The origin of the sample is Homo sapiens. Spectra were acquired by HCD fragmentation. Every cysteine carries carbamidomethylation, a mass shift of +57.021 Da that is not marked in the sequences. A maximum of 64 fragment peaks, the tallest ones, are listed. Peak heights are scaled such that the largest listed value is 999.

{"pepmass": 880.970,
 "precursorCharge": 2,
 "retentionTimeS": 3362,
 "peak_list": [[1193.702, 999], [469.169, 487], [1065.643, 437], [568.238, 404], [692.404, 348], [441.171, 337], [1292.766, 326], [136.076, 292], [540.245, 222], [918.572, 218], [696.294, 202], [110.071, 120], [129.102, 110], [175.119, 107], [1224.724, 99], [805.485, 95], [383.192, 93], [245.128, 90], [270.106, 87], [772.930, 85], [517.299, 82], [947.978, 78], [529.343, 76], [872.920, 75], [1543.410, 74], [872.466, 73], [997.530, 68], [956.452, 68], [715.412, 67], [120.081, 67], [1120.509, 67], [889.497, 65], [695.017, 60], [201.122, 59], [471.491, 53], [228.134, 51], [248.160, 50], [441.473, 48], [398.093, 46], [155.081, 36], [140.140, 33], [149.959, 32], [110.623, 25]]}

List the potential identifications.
{"TDDHVQFLIYQILR": "99%"}

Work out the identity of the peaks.
175.119 [y1 +R], 529.343 [y4 +QIL], 692.404 [y5 +Y], 805.485 [y6 +I], 918.572 [y7 +L], 1065.643 [y8 +F], 1193.702 [y9 +Q], 1292.766 [y10 +V], 715.412 [y11 2+ +H], 772.930 [y12 2+ +D], 469.169 [b4], 568.238 [b5 +V], 696.294 [b6 +Q], 956.452 [b8 +FL], 441.171 [a4], 872.466 [precursor-NH3 2+], 228.134 [internal-VQ], 110.071 [Imm-H], 120.081 [Imm-F], 136.076 [Imm-Y]

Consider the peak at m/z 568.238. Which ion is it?
The peak at m/z 568.238 is assigned to b5, which represents the first 5 residues (TDDHV), charge 1+.

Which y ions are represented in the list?
y1, y4, y5, y6, y7, y8, y9, y10, y11 and y12.

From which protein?
Mitogen-activated protein kinase 14 (MAPK14, Q16539), residues 123 to 136.